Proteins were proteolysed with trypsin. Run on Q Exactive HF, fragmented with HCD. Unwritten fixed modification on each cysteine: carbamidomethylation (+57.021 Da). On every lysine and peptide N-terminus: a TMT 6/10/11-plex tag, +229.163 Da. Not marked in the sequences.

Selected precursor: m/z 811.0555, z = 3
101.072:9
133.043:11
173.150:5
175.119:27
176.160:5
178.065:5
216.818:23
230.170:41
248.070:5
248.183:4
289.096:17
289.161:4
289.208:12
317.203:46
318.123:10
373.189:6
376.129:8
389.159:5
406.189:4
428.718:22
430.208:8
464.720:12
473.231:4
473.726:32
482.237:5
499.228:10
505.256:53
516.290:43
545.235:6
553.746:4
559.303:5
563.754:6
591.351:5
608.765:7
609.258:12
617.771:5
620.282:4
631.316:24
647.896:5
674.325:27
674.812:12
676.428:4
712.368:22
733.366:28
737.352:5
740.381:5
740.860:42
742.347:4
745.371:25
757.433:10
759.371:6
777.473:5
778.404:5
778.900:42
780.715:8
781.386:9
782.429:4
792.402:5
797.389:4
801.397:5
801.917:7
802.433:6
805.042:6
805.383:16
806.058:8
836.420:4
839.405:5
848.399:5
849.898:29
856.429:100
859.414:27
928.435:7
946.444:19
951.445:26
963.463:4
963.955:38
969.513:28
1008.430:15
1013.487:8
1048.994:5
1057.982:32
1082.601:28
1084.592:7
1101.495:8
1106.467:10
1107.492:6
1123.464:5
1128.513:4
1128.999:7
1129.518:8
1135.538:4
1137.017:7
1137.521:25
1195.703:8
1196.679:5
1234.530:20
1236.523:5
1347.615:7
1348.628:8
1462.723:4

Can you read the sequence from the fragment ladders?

The 3+ precursor at m/z 811.0555 corresponds to a neutral mass of 2430.145 Da.

y ladder, starting at 19.018 for water plus a proton, read from the C-terminus:
y1 175.119: +156.101 = R
y3 406.189: +231.070 = a gap (could be A + C(+57.02), in either order)
y4 505.256: +99.067 = V
y5 620.282: +115.026 = D
y6 733.366: +113.084 = L/I
y7 848.399: +115.033 = D
y8 1008.430: +160.031 = C(+57.02)
y9 1123.464: +115.034 = D
What remains between the final y ion and the whole peptide (MH+)? 1307.69 = a stretch of undetermined residues

b series (read from the N-terminus; start 1.007, a proton):
b1 317.203: +316.196 = S with the terminal +229.16
b ion 737.352: +420.149 = a stretch of undetermined residues
b ion 836.420: +99.068 = V
b ion 951.445: +115.025 = D

Across the two ladders, b 951.445 to the complement of y 1123.464: 357.25 = K(+229.16)

Putting the steps together: S{420.149}VDKDCDLDV{231.070}R. This is not a full sequence. I and L are not distinguished.

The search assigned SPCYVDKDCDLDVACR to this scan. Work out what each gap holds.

420.149 = PC[Carbamidomethyl]Y (calculated 420.147)
231.070 = AC[Carbamidomethyl] (calculated 231.068)
Whole peptide: calculated 2430.138 Da, measured 2430.145.

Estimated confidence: confident
Ion assignments: 133.043 -> imm. C(cam), 175.119 -> y1, 230.170 -> cleaved tag, 289.208 -> a1, 317.203 -> b1, 318.123 -> y2-NH3, 389.159 -> y3-NH3, 406.189 -> y3, 505.256 -> y4, 620.282 -> y5, 712.368 -> b8^2+, 733.366 -> y6, 737.352 -> b4, 740.860 -> y10^2+, 805.042 -> prec-H2O^3+, 805.383 -> prec-NH3^3+, 836.420 -> b5, 848.399 -> y7, 849.898 -> b10^2+, 951.445 -> b6, 963.955 -> b12^2+, 1008.430 -> y8, 1013.487 -> b13^2+, 1057.982 -> y15^2+, 1123.464 -> y9